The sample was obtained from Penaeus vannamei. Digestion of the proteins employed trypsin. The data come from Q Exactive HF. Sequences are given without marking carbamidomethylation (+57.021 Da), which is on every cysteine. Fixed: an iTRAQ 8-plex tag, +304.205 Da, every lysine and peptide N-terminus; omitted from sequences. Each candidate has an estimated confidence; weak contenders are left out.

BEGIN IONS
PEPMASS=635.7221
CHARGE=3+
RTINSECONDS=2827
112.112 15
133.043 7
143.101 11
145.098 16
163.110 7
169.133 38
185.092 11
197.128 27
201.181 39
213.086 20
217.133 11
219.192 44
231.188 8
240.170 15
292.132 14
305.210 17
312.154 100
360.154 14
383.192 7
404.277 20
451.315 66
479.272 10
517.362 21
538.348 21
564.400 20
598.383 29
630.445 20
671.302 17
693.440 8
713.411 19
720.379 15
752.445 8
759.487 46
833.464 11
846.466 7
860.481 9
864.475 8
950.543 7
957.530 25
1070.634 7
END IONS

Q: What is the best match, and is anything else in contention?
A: VLIEPVDAAELK
Match confidence: 99%
Could also be: none close

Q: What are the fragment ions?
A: y1 451.315, y2 564.400, y3 693.440, y6 950.543, b1 404.277, b2 517.362, b3 630.445, b4 759.487, b7 1070.634, int. PVD 312.154, int. PVDA 383.192, whole tag 305.210

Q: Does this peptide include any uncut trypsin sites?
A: Count: 0.

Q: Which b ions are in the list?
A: b1, b2, b3, b4 and b7.

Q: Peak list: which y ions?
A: y1, y2, y3 and y6.